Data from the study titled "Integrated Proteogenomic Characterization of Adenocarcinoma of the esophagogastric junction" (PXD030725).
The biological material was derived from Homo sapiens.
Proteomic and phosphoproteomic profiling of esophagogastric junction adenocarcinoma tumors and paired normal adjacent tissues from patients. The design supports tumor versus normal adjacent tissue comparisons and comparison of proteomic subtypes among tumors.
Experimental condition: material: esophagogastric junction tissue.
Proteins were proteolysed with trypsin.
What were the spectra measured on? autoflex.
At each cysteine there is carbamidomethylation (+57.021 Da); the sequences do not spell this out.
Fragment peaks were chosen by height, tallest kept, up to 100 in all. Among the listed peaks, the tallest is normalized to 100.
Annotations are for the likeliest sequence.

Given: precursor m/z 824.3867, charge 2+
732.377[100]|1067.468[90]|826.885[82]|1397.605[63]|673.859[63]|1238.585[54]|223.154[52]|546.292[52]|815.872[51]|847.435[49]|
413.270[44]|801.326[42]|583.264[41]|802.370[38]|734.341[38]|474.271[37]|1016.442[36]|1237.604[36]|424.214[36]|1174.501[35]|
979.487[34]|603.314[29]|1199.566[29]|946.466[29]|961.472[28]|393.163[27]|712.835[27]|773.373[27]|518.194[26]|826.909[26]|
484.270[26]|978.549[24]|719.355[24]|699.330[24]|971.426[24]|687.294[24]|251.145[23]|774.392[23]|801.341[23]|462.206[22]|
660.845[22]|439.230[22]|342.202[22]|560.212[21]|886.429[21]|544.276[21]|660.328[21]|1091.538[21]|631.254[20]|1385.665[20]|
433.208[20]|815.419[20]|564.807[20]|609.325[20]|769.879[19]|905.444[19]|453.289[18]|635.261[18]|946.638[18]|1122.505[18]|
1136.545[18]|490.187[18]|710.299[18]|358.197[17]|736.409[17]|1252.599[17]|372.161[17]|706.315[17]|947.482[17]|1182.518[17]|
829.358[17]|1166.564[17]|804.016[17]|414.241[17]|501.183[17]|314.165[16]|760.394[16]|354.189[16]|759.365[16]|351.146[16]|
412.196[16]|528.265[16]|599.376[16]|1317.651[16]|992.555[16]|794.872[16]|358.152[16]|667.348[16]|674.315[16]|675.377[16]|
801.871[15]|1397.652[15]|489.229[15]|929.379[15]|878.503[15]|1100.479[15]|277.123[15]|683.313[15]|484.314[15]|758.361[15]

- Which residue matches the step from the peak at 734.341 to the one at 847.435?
  The spacing of 113.094 matches leucine or isoleucine (L/I), whose residue mass is 113.084.

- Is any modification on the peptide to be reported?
  None to report.

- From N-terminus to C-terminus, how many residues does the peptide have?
  13 residues long.

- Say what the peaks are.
  223.154: a2, 251.145: b2, 393.163: b3-18, 424.214: y7^2+, 474.271: y4, 603.314: y5, 687.294: b5, 734.341: y6, 801.341: b6, 815.872: precursor-17^2+, 847.435: y7, 961.472: y8, 1174.501: b9, 1237.604: y10, 1397.605: y11

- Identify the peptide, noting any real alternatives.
  1) HLCFENLMEGIER (prob. 0.99)

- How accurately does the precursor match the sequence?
  The mass error is +2.6 ppm, as the calculated m/z is 824.3845.

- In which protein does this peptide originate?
  Exportin-7 (XPO7, Q9UIA9), residues 1036 to 1048.